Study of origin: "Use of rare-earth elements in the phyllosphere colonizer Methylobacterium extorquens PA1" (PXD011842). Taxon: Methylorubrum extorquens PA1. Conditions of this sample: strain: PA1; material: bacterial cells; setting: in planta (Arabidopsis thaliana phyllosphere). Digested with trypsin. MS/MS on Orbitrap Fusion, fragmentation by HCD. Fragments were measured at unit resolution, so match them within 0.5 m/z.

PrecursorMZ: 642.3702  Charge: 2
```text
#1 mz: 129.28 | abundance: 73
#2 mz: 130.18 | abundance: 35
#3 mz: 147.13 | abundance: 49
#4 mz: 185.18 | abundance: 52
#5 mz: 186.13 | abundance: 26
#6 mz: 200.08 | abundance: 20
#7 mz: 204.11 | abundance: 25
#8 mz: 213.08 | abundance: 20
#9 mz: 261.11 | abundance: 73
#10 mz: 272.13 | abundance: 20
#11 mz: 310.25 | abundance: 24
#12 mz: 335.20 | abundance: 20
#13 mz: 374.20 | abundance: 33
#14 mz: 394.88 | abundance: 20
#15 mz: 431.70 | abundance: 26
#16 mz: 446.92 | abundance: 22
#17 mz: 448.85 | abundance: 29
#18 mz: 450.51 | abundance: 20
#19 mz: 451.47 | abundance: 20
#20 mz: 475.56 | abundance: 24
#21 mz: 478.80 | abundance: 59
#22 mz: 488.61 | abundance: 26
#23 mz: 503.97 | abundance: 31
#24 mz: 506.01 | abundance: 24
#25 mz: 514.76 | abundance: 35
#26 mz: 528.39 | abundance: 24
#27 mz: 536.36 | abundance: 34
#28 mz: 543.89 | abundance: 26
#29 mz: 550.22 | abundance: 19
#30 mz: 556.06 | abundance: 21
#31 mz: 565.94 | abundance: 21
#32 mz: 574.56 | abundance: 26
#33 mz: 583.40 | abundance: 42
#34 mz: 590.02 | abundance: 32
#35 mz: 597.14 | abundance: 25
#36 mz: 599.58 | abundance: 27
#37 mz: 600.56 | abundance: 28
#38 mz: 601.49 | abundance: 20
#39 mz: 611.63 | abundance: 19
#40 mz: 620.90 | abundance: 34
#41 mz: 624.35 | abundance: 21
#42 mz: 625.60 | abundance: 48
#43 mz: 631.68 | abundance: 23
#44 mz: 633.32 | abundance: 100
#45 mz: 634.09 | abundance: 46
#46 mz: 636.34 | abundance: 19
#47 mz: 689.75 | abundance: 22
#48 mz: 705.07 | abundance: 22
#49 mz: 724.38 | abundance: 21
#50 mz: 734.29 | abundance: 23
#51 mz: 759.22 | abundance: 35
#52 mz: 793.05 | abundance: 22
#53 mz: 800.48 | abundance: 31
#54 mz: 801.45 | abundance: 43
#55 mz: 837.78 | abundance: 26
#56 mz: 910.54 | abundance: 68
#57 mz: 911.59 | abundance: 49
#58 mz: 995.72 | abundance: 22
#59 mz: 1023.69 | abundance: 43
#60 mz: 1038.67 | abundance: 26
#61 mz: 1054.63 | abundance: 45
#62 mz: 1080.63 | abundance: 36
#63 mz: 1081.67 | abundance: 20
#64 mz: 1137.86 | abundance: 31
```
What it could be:
1. VLDRPLSEIGGK, 0.99
Modified residues: none; Molecular formula: C56H98N16O18; Precursor mass error: +1.0 ppm; Matched intensity: 35%; Organism: Methylorubrum extorquens
Fragment matches: {"y1+": 147.13, "a2+": 185.18, "y2+": 204.11, "b2+": 213.08, "y3+": 261.11, "b3-H2O+": 310.25, "y4+": 374.20, "y9++": 478.80, "y10++": 536.36, "parent-H2O++": 633.32, "y8+": 800.48, "b8+": 910.54, "b8+ iso1": 911.59, "b9+": 1023.69, "b10+": 1080.63, "b10+ iso1": 1081.67}